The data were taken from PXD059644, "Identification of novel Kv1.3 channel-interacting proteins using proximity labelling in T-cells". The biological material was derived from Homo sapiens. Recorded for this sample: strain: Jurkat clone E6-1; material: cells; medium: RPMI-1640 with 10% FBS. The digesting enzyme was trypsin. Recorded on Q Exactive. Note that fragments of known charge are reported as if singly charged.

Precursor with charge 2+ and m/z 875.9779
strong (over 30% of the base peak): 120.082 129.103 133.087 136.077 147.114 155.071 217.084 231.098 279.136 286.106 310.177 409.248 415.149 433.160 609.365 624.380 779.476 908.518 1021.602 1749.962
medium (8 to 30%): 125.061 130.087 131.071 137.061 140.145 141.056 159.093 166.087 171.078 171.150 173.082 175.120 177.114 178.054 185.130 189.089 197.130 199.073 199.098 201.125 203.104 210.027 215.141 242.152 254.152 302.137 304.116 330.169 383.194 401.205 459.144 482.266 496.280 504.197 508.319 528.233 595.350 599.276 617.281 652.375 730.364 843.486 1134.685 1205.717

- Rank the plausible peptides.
  1) TDSEIALLEGLTVVYK - 99%

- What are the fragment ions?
  217.084 [b2] | 779.476 [y7] | 310.177 [y2] | 415.149 [b4-H2O] | 908.518 [y8] | 136.077 [Imm-Y] | 1021.602 [y9] | 147.114 [y1] | 609.365 [y5] | 433.160 [b4] | 409.248 [y3] | 286.106 [b3-H2O] | 129.103 [y1-H2O] | 1205.717 [y11] | 185.130 [int(IA)] | 1134.685 [y10] | 330.169 [int(SEI)] | 304.116 [b3] | 215.141 [int(LT)] | 130.087 [y1-NH3] | 401.205 [int(SEIA)] | 599.276 [b6-H2O] | 617.281 [b6] | 201.125 [int(TV)] | 730.364 [b7] | 508.319 [y4] | 189.089 [a2] | 197.130 [int(LT-H2O)] | 199.073 [b2-H2O] | 528.233 [b5-H2O]